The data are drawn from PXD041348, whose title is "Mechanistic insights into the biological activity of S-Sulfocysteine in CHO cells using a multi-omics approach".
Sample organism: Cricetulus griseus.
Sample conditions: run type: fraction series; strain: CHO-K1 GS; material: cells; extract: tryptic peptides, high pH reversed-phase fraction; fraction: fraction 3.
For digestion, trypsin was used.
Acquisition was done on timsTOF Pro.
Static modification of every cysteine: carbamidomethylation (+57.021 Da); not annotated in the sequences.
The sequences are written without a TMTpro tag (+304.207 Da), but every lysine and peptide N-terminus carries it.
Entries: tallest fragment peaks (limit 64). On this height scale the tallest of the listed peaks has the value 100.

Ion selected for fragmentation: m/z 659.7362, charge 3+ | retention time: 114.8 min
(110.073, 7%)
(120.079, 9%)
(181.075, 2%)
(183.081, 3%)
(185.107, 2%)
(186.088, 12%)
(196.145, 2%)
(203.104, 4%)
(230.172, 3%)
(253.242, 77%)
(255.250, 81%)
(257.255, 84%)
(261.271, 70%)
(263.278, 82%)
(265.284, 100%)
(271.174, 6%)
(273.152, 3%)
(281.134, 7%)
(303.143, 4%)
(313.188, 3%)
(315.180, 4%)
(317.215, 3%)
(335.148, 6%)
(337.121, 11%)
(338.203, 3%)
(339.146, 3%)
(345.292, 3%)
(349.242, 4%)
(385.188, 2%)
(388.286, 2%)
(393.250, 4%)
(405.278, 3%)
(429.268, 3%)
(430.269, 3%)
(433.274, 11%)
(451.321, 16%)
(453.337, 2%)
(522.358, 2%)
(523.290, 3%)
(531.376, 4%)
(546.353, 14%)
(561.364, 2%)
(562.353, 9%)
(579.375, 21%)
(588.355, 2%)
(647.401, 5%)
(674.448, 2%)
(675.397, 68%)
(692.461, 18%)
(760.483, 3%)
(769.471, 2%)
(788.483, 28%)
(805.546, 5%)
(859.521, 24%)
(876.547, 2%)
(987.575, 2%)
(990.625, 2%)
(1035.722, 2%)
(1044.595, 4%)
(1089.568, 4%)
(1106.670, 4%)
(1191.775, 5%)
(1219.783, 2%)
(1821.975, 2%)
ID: QLEIAQGQILQK
How sure: confident, 99%
Mods: only the fixed ones; Molecular formula: C76[13C]14H155N19[15N]4O25; Monoisotopic mass: 1976.1916 Da; Precursor mass error: -2.4 ppm; Intensity explained: 27%; Bond coverage: 11 of 11; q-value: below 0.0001; Source protein: Macoilin (Maco1, A0A8C2QPT0); Organism: Cricetulus griseus; Observed mass: 1976.187 Da
Assignments:
313.188,int. IAQ
405.278,a1
433.274,b1
451.321,y1
546.353,b2
561.364,y2-H2O
562.353,y2-NH3
579.375,y2
647.401,a3
674.448,y3-H2O
675.397,b3
692.461,y3
760.483,a4
788.483,b4
805.546,y4
859.521,b5
987.575,b6
990.625,y6
1044.595,b7